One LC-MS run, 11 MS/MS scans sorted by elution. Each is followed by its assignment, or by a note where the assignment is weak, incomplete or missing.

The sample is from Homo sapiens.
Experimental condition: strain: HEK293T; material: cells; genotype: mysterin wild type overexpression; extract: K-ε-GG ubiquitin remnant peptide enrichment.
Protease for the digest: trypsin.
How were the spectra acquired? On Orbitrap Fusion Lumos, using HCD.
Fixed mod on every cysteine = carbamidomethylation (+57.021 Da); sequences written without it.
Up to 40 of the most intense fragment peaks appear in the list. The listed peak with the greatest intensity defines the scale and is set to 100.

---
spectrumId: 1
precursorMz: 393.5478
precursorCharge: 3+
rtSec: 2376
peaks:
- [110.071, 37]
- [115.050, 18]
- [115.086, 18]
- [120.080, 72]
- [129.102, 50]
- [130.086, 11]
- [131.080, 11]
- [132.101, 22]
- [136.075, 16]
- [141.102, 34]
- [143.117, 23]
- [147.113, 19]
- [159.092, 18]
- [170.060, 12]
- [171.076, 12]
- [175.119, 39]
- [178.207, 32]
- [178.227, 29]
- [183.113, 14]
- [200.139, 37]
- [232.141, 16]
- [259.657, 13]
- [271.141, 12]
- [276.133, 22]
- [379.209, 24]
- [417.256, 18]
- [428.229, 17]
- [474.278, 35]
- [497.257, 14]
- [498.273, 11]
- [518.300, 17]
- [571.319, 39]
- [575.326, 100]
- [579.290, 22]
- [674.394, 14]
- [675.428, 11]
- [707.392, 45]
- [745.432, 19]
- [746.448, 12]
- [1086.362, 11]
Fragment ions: y(1) +R = 175.119 | y(2) +K[+114.0429] = 417.256 | y(3) +G = 474.278 | y(4) +T = 575.326 | y(5) +V = 674.394 | y(6) +A = 745.432 | a(2) = 131.080 | imm(F) = 120.080
Putative peptide: TGFQAVTGK[+114.0429]R [0.99]
Protein match: Eukaryotic translation initiation factor 2 subunit 2 (EIF2S2, P20042)
Neutral mass: 1177.622 Da

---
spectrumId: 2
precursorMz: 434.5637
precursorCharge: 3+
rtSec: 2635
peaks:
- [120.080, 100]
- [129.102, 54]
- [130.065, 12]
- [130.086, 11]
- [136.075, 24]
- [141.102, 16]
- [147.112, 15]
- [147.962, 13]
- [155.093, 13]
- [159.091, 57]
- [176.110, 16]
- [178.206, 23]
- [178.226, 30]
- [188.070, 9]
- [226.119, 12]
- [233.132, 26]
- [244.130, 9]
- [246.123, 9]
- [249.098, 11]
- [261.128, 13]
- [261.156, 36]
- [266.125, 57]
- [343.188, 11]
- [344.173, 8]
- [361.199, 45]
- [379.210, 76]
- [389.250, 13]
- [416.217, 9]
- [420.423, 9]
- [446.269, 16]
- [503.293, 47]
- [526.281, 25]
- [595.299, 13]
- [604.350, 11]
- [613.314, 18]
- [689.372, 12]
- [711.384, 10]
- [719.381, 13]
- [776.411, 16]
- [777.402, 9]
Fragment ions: y(1) +K = 147.112 | y(2) +N = 261.156 | y(3) +K[+114.0429] = 503.293 | y(4) +W = 689.372 | y(5) +S = 776.411 | b(2) +HQ = 266.125 | b(3) +I = 379.210 | b(4) +F = 526.281 | b(5) +S = 613.314 | y(1)-H2O = 129.102 | y(1)-NH3 = 130.086 | y(2)-NH3 = 244.130 | b(2)-NH3 = 249.098 | b(3)-H2O = 361.199 | b(5)-H2O = 595.299 | imm(F) = 120.080 | imm(W) = 159.091
Putative peptide: HQIFSWK[+114.0429]NK [0.99]
Protein match: Probable ATP-dependent RNA helicase DDX60 (DDX60, Q8IY21)
Neutral mass: 1300.669 Da

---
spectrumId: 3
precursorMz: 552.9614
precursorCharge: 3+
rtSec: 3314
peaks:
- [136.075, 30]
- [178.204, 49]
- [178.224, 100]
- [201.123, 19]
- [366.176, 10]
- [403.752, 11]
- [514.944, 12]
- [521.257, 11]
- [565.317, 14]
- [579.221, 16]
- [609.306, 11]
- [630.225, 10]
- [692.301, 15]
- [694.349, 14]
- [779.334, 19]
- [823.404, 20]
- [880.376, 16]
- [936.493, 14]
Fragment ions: y(4) = 565.317 | y(5) +E = 694.349 | y(6) +E = 823.404 | y(7) +I = 936.493 | b(3) +VHE = 366.176 | imm(Y) = 136.075
Putative peptide: VHELK[+114.0429]IEEYVQR [0.90]
Protein match: Methyltransferase-like protein 25B (METTL25B, Q96FB5)
Neutral mass: 1655.862 Da

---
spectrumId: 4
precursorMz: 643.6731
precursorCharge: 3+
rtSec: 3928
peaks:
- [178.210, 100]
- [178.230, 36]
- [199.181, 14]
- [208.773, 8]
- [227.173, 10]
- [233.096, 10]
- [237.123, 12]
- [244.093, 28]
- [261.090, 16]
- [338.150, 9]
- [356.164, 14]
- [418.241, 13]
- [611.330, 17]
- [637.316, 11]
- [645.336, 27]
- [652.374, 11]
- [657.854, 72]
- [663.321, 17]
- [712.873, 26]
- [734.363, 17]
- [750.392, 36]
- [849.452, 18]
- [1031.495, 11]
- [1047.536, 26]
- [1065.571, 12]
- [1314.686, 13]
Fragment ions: y(4) = 418.241 | y(6) +NM = 663.321 | y(7) +A = 734.363 | y(9) +AK[+114.0429] = 1047.536 | y(12) +PGI = 1314.686 | y(12)++ = 657.854 | b(2) +EM = 261.090 | y(13)-H2O++ = 712.873 | b(3)-H2O = 356.164 | a(2) = 233.096 | PGIAK[+114.0429]A internal = 652.374
Putative peptide: EMIIQPGIAK[+114.0429]ANMGVSR [0.90]
Protein match: TBC1 domain family member 13 (TBC1D13, Q9NVG8)
Neutral mass: 1927.997 Da

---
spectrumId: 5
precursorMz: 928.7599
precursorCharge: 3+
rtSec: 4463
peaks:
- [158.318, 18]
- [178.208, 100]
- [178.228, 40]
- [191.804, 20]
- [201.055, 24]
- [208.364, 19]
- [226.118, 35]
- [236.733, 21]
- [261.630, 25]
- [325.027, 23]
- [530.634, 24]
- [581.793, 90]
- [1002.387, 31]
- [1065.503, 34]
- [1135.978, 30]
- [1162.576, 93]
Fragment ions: y(8) = 1065.503 | y(9) +P = 1162.576 | y(9)++ = 581.793 | b(9) = 1002.387
Putative peptide: ISQEDGDEQPQFTFPPDEFTSK[+114.0429]K [0.45]; alternatively ISQEDGDEQPQFTFPPDEFTSKK[+114.0429] [0.15]
Same sequence; the site is what is uncertain.
Neutral mass: 2783.258 Da

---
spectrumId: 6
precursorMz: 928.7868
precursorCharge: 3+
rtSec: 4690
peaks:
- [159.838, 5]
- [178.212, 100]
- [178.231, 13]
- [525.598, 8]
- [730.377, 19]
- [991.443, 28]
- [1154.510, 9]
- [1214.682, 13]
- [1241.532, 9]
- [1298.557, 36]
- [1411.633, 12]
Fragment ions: y(9) = 991.443 | y(10) +Y = 1154.510 | y(11) +S = 1241.532 | y(12) +G = 1298.557 | y(13) +L = 1411.633
Putative peptide: K[+114.0429]SDAASKVMVELLGSYTEDNASQAR [0.30]; alternatively KSDAASK[+114.0429]VMVELLGSYTEDNASQAR [0.30]
Same sequence; the site is what is uncertain.
Neutral mass: 2783.339 Da

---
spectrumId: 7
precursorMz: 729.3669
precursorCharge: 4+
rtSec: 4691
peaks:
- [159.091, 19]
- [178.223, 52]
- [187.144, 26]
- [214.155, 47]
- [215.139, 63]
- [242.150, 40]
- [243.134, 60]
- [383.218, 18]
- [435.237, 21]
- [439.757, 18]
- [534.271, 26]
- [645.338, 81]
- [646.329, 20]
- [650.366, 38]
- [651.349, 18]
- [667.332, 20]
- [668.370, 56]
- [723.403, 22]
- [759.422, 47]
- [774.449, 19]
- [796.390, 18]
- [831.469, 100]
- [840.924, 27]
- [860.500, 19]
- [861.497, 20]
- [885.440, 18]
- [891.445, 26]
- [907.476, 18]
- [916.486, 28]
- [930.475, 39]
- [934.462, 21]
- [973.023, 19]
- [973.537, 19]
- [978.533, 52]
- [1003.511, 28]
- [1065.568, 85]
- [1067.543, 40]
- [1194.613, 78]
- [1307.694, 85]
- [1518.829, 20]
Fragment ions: y(5) = 645.338 | y(8) +GLD = 930.475 | y(9) +H = 1067.543 | y(9)++ = 534.271 | y(15)++ = 840.924 | y(18)++ +PDL = 1003.511 | y(22)+++ = 891.445 | y(23)+++ +E = 934.462 | b(2) +IE = 243.134 | b(5) +TWH = 667.332 | b(10)++ = 646.329 | a(2) = 215.139 | imm(W) = 159.091
Putative peptide: IETWHK[+114.0429]PDLGTLENVHGLDPNTWK [0.90]
Protein match: Phosphatidylinositol transfer protein beta isoform (PITPNB, P48739)
Neutral mass: 2913.438 Da

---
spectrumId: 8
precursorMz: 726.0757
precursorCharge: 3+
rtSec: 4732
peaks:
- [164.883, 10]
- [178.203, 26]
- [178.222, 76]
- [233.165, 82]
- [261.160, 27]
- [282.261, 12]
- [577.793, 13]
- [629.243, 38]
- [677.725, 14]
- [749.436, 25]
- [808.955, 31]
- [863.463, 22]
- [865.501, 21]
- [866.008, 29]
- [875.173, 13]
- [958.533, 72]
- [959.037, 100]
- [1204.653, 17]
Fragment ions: y(7) = 863.463 | y(10) +DLI = 1204.653 | y(13)++ +GK[+114.0429]L = 808.955 | y(14)++ +L = 865.501 | y(16)++ +GE = 958.533 | b(2) +FI = 261.160 | a(2) = 233.165 | y(14)++ 13C = 866.008 | y(16)++ 13C = 959.037
Putative peptide: FIGELGK[+114.0429]LDLIHESILHK [0.90]
Protein match: Eukaryotic translation initiation factor 4 gamma 2 (EIF4G2, P78344)
Neutral mass: 2175.205 Da

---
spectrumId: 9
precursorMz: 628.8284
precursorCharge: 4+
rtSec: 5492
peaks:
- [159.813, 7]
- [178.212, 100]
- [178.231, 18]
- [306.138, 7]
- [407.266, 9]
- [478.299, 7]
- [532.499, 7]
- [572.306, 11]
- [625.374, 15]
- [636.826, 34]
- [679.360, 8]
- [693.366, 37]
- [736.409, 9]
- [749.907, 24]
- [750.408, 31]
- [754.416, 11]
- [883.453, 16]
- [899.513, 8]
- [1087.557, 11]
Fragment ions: y(3) +FLK = 407.266 | y(4) +A = 478.299 | y(5) +F = 625.374 | y(6) +E = 754.416 | y(7) +E = 883.453 | b(9)++ = 572.306 | b(10)++ +E = 636.826 | b(11)++ +L = 693.366 | b(12)++ +L = 749.907 | y(6)-H2O = 736.409 | b(12)++ 13C = 750.408
Putative peptide: GK[+114.0429]VLHEEHVELLMEEFAFLK [0.90]
Protein match: Biliverdin reductase A (BLVRA, P53004)
Neutral mass: 2511.284 Da

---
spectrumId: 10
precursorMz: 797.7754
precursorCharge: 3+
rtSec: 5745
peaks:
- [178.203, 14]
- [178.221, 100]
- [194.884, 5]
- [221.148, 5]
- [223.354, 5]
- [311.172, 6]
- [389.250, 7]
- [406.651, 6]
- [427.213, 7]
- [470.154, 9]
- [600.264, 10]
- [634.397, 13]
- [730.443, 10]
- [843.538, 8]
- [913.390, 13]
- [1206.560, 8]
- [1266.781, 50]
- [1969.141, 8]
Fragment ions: y(2) +K[+114.0429]K = 389.250 | y(5) +LEV = 730.443 | y(6) +L = 843.538 | y(10) = 1266.781 | b(5) = 600.264 | b(8) +PTD = 913.390 | b(4)-NH3 = 470.154 | PVN internal = 311.172
Putative peptide: QENDIPTDLVPVNLLLEVK[+114.0429]K [0.85]
Protein match: E3 ubiquitin-protein ligase DZIP3 (DZIP3, Q86Y13)
Neutral mass: 2390.304 Da

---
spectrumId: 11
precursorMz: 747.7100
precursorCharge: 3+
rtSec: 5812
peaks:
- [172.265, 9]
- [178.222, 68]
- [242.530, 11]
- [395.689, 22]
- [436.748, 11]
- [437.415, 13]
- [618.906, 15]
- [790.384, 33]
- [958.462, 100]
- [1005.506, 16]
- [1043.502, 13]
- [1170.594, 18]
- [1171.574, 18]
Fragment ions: y(7) = 790.384 | y(7)++ = 395.689 | y(9) +PA = 958.462 | b(10) = 1170.594 | b(9)-H2O = 1005.506
Putative peptide: [-17.0265]-QDAVK[+114.0429]DLGVFIPAPMAQGMR [0.60]
Neutral mass: 2240.108 Da